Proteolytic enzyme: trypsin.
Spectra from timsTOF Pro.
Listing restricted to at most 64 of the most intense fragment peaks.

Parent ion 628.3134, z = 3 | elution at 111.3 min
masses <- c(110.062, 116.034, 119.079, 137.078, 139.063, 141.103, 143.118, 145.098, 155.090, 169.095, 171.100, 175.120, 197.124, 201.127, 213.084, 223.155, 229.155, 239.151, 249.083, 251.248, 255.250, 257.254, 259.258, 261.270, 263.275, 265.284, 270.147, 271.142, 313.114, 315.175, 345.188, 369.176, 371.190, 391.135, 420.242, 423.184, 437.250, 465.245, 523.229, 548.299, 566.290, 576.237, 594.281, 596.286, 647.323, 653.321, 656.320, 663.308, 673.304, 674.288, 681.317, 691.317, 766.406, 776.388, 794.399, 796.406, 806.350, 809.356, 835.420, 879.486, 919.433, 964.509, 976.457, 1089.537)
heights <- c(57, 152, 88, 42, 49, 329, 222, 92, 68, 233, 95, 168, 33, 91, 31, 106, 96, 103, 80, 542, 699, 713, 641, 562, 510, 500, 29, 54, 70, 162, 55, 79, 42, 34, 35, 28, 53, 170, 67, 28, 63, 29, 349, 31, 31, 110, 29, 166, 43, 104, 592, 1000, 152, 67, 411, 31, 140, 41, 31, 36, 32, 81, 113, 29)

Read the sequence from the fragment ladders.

At charge 3+, a precursor m/z of 628.3134 gives a neutral mass of 1881.918 Da.

The y ions, taken from the C-terminus, build up from water plus a proton (19.018):
y1 175.120: +156.102 = R
y? 523.229: +348.109 = residues not identified by this step
y? 691.317: +168.088 = possibly A + P (order not shown)
y? 806.350: +115.033 = D
y? 919.433: +113.083 = L/I
y? 976.457: +57.024 = G
y? 1089.537: +113.080 = L/I
The gap from the last y ion to the whole peptide (MH+) is 793.39, which corresponds to residues not identified by this step

b series, N-terminal residue first, counted from a proton (1.007):
b1 465.245: +464.238 = C(+57.02) with the terminal +304.21
b2 594.281: +129.036 = E
b3 681.317: +87.036 = S
b4 794.399: +113.082 = L/I
b6 964.509: +170.110 = possibly A + V, or G + L/I (order not shown)

Partial sequence: (tmtpro)-C(cam)ESLLGLD<168.088><348.109>R. Any L could be I.

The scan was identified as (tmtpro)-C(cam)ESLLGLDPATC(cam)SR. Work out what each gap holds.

Gap 168.088 -> PA (168.090)
Gap 348.109 -> TC(cam)S (348.110)
Total: 1881.925 Da calculated, 1881.918 Da from the precursor.

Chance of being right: 99%
Peak assignments:
mz,ion
175.120,y1
270.147,internal PAT
437.250,a1
465.245,b1
523.229,y4
566.290,a2
594.281,b2
653.321,a3
663.308,b3-18
673.304,y6-18
674.288,y6-17
681.317,b3
691.317,y6
766.406,a4
776.388,b4-18
794.399,b4
806.350,y7
919.433,y8
964.509,b6
976.457,y9
1089.537,y10